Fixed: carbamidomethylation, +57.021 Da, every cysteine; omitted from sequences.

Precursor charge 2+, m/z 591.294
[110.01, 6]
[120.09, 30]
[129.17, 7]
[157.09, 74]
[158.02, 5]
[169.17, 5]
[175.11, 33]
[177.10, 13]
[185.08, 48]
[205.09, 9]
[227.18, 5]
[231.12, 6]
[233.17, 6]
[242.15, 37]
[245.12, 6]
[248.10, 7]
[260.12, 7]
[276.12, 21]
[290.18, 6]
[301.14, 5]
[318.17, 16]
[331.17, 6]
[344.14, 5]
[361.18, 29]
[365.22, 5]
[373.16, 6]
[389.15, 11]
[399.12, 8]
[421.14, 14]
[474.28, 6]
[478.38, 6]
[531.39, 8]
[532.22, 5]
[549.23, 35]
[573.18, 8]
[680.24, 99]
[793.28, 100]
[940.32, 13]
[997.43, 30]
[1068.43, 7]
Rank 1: LAGFLMQMDR 99%
Mods: none | Molecular formula: C51H84N14O14S2 | Calculated monoisotopic mass: 1180.5733 Da | Intensity explained: 76% | Bond coverage: 9 of 9 | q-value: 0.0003 | Neutral mass: 1180.573 Da
Peak labels:
[110.01, 6] [n/a]
[120.09, 30] [immonium F]
[129.17, 7] [n/a]
[157.09, 74] [a2+ or y1-H2O+]
[158.02, 5] [n/a]
[169.17, 5] [n/a]
[175.11, 33] [y1+]
[177.10, 13] [n/a]
[185.08, 48] [b2+]
[205.09, 9] [n/a]
[227.18, 5] [n/a]
[231.12, 6] [n/a]
[233.17, 6] [n/a]
[242.15, 37] [b3+]
[245.12, 6] [n/a]
[248.10, 7] [n/a]
[260.12, 7] [n/a]
[276.12, 21] [n/a]
[290.18, 6] [y2+]
[301.14, 5] [n/a]
[318.17, 16] [n/a]
[331.17, 6] [n/a]
[344.14, 5] [n/a]
[361.18, 29] [a4+]
[365.22, 5] [n/a]
[373.16, 6] [n/a]
[389.15, 11] [b4+]
[399.12, 8] [n/a]
[421.14, 14] [y3+]
[474.28, 6] [a5+]
[478.38, 6] [n/a]
[531.39, 8] [n/a]
[532.22, 5] [n/a]
[549.23, 35] [y4+]
[573.18, 8] [n/a]
[680.24, 99] [y5+]
[793.28, 100] [y6+]
[940.32, 13] [y7+]
[997.43, 30] [y8+]
[1068.43, 7] [y9+]

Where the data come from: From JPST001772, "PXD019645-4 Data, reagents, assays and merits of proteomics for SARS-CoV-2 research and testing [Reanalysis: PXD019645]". Spectral libraries for DIA and PRM assays of viral proteins were also generated. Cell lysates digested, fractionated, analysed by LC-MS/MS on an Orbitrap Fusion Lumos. Protease for the digest: trypsin. Instrument | Orbitrap Fusion Lumos. Low-resolution MS/MS; allow 0.5 m/z on fragment masses.